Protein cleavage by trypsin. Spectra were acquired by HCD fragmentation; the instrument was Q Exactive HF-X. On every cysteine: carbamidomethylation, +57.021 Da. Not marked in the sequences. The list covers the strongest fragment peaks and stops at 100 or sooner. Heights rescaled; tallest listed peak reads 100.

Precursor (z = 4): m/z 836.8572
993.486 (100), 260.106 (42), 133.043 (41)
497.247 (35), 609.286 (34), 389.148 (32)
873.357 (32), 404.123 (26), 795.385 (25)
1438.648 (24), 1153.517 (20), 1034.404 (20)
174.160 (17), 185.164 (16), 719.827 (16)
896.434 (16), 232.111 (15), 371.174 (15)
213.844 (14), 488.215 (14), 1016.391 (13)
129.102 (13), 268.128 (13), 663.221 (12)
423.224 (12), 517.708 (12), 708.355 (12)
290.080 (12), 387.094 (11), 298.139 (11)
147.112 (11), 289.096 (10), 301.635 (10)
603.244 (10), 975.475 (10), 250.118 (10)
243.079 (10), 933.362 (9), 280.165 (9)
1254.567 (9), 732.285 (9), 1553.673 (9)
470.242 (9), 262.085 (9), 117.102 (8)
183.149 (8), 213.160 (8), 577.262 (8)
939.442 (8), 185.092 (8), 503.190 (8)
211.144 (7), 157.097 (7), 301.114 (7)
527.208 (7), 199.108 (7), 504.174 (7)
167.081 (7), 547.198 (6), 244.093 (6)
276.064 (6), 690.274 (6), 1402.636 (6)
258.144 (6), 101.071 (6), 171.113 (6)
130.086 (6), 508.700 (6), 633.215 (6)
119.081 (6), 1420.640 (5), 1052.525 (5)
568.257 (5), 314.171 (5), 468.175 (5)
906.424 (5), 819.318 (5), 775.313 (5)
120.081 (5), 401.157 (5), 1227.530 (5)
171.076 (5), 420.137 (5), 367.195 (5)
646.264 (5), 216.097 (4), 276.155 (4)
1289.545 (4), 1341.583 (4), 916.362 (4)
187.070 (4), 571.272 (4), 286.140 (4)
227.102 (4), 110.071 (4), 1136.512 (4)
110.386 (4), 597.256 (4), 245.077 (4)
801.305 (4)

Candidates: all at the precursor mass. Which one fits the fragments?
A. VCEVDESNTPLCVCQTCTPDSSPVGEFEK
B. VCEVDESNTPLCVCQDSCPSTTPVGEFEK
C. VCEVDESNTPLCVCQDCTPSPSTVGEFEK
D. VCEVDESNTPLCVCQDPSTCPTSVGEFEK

D. b and y ions with a match: 14 for A, 16 for B, 19 for C and 23 for D.

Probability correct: 0.99
Interpreted peaks:
147.112 y1+
276.155 y2+
423.224 y3+
609.286 y5+
708.355 y6+
795.385 y7+
896.434 y8+
993.486 y9+
497.247 y9++
1153.517 y10+
577.262 y10++
1254.567 y11+
1438.648 y13+
719.827 y13++
1553.673 y14+
260.106 b2+
389.148 b3+
488.215 b4+
603.244 b5+
732.285 b6+
819.318 b7+
933.362 b8+
1034.404 b9+
129.102 y1-H2O+
130.086 y1-NH3+
258.144 y2-H2O+
975.475 y9-H2O+
568.257 y10-H2O++
1420.640 y13-H2O+
801.305 b7-H2O+
1016.391 b9-H2O+
232.111 a2+
157.097 int(VG)
167.081 int(PS-H2O)
171.113 int(TP-CO)
183.149 int(PL-CO)
185.092 int(PS)
187.070 int(GE)
199.108 int(TP)
211.144 int(PL)
216.097 int(NT)
244.093 int(QD)
245.077 int(DE)
262.085 int(TC)
268.128 int(PST-H2O)
286.140 int(PST)
289.096 int(CQ)
290.080 int(CE)
371.174 int(PLC)
404.123 int(CQD)
420.137 int(CVC)
470.242 int(PLCV)
503.190 int(VCQD)
504.174 int(CEVD)
571.272 int(PTSVGE)
101.071 Imm-Q
120.081 Imm-F
133.043 Imm-C(cam)